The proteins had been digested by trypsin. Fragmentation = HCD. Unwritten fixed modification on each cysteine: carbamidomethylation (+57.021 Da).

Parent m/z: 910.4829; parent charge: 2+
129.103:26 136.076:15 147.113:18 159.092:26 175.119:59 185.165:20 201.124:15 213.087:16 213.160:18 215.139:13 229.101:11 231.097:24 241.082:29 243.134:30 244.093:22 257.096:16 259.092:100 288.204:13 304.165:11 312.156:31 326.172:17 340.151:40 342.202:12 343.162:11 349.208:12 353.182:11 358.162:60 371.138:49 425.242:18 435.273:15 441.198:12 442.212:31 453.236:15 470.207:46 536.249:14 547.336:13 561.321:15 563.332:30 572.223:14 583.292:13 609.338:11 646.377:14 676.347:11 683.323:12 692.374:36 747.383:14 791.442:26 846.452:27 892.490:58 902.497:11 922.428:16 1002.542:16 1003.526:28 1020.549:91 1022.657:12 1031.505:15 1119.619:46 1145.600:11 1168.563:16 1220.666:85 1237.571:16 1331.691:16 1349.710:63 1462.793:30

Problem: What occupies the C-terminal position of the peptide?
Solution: Arginine, i.e. R.

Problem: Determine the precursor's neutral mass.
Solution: A neutral mass of 1818.951 Da follows from (m/z − 1.00728) × 2.

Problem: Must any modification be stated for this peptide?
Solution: No.

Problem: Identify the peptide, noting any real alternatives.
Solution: EEVLETVQTVEQFLR [90%]

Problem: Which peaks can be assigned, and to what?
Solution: b2 = 259.092 | y8 = 1020.549 | y10 = 1220.666 | y11 = 1349.710 | b3 = 358.162 | y1 = 175.119 | y7 = 892.490 | y9 = 1119.619 | b3-H2O = 340.151 | y5 = 692.374 | y4 = 563.332 | int. LE = 243.134 | y12 = 1462.793 | b2-H2O = 241.082 | y8-NH3 = 1003.526 | y6 = 791.442 | a2 = 231.097 | int. VL-CO = 185.165 | int. VL = 213.160 | y8-H2O = 1002.542 | y11-H2O = 1331.691 | int. TV = 201.124 | b4-H2O = 453.236 | y3 = 435.273 | y2 = 288.204 | int. LE-CO = 215.139 | b6-H2O = 683.323 | int. EVL = 342.202